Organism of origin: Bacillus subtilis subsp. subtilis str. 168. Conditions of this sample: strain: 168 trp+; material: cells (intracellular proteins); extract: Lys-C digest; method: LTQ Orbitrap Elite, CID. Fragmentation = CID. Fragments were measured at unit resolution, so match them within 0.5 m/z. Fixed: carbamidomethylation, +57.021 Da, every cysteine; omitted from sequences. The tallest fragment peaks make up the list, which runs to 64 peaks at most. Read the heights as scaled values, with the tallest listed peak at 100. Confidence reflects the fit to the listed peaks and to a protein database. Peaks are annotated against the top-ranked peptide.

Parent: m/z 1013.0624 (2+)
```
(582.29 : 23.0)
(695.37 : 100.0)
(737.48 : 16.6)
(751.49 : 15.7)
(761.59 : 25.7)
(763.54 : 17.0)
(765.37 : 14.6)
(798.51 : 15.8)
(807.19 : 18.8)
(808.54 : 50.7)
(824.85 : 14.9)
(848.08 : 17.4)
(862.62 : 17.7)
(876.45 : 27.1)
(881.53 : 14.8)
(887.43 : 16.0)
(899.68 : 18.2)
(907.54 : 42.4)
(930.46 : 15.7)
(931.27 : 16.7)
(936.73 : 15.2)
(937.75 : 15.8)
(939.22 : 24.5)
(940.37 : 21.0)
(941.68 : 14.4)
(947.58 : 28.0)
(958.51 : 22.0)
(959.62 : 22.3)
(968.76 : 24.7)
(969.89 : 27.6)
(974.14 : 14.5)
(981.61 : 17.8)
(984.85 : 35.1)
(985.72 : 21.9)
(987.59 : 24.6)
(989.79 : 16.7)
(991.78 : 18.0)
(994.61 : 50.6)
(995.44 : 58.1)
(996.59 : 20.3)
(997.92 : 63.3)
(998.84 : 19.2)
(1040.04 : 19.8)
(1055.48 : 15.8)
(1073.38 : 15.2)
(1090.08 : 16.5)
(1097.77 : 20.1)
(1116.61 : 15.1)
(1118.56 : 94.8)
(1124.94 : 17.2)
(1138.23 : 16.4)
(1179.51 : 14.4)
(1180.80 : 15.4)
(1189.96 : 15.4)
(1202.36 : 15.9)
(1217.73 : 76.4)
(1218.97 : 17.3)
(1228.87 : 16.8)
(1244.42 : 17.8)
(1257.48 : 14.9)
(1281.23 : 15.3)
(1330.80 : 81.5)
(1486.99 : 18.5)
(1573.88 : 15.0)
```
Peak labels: 582.29: b5 | 695.37: b6 | 761.59: y7 | 808.54: b7 | 876.45: y8 | 907.54: b8 | 1118.56: y10 | 1217.73: y11 | 1330.80: y12 | 1573.88: b14-H2O
Putative IDs:
* (+26)-VIDNNIIVLEDLTLDTAK, 40%
Precursor neutral mass: 2024.110 Da